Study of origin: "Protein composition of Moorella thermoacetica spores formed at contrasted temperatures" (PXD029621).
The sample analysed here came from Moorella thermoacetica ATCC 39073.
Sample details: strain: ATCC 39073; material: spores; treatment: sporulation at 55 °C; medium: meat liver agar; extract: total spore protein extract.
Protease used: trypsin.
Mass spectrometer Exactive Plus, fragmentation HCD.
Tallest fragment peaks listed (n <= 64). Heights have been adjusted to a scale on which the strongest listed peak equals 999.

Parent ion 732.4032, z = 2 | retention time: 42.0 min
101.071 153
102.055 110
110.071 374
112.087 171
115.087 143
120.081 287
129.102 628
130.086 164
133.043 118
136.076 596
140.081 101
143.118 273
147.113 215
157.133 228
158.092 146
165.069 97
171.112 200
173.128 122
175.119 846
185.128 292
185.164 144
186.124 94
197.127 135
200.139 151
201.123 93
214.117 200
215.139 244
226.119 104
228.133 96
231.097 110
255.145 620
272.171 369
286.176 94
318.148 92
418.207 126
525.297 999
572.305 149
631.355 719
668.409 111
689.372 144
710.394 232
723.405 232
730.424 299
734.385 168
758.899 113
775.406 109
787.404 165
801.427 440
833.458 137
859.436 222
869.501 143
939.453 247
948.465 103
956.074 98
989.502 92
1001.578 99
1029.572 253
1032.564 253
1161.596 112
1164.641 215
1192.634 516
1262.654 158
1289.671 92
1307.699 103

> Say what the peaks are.
y1 (175.119), y2 (272.171), y5 (631.355), y6 (730.424), y8^2 (525.297), b2 (185.128), b3 (286.176), b6 (734.385), b7 (833.458), b9 (1029.572), b10 (1192.634), y1-17 (158.092), y2-17 (255.145), y3-17 (418.207), y7-17 (869.501), y8-17 (1032.564), y9-17 (1161.596), y10-17 (1262.654), a2 (157.133), a9 (1001.578), a10 (1164.641), int VP (197.127), int TE (231.097), immonium E (102.055), immonium R-17 (112.087), immonium Y (136.076)

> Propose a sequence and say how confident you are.
  LATEYRVPVYPR | 99%

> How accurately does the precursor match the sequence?
Theoretical m/z 732.4039; mass error -1.0 ppm.

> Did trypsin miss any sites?
1 missed, following R6.

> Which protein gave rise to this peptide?
FAD linked oxidase-like protein (Moth_2308, Q2RG44), residues 61 to 72; number of other genes with the same peptide: 1.